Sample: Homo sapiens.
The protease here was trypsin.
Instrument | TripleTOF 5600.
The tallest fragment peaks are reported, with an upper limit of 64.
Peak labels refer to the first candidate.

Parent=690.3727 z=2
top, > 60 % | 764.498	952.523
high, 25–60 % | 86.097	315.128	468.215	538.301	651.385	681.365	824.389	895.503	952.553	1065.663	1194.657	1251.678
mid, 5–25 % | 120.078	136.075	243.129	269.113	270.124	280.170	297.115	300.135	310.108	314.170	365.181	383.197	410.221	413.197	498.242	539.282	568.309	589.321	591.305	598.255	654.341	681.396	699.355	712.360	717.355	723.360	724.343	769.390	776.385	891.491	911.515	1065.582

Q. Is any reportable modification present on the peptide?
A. None.

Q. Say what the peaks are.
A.
| m/z | ion |
|---|---|
| 538.301 | y4 |
| 651.385 | y5 +L |
| 895.503 | y7 +ML |
| 952.523 | y8 +G |
| 1194.657 | y10 +EL |
| 1251.678 | y11 +G |
| 315.128 | b3 +QGE |
| 589.321 | y10-17(2+) |
| 297.115 | b3-18 |
| 468.215 | b5-17 |
| 598.255 | b6-18 |
| 681.365 | prec-18(2+) |
| 86.097 | immonium L/I |
| 136.075 | immonium Y |

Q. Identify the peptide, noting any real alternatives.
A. {"QGELGMLLSYIR": "very strong, 99%"}

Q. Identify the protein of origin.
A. Kelch-like protein 4 (KLHL4, Q9C0H6), residues 361 to 372.

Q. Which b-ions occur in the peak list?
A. b3.

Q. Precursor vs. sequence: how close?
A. Theoretical m/z 690.3712; mass error +2.2 ppm.

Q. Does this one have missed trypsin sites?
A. Count: 0.